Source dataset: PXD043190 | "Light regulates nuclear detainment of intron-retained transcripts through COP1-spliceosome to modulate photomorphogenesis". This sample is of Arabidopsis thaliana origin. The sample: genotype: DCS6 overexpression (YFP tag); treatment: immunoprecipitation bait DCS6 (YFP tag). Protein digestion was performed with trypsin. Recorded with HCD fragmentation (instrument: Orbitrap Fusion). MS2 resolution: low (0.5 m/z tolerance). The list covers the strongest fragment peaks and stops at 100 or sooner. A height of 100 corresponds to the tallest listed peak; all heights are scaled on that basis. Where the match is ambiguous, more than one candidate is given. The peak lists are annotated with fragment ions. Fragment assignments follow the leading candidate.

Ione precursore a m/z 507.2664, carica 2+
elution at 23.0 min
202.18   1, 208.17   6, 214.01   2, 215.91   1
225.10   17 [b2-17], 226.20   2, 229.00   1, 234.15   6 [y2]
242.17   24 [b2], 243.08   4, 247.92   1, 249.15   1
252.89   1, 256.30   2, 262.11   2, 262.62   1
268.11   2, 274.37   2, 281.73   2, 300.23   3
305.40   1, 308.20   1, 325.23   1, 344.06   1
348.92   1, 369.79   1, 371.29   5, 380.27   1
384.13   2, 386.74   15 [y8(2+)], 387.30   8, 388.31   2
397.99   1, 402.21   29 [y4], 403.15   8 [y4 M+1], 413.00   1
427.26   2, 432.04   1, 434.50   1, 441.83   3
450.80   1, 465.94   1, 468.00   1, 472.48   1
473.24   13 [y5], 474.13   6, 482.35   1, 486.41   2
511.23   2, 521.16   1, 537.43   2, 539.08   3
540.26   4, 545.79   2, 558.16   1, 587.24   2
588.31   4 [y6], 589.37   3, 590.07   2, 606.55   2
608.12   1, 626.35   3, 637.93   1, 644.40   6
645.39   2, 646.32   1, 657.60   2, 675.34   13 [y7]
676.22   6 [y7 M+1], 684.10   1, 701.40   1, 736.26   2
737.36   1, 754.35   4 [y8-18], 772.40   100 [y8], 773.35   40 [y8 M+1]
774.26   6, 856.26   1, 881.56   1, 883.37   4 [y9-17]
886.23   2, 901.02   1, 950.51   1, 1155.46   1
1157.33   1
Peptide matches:
#1 LQPSDAPASK [99%]
Monoisotopic mass: 1012.5189 Da
Precursor error: -0.7 ppm
Explained intensity: 66%
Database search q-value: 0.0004
Measured neutral mass: 1012.518 Da
Residues the ladder does not order: L1-Q2, P7-A8, S9-K10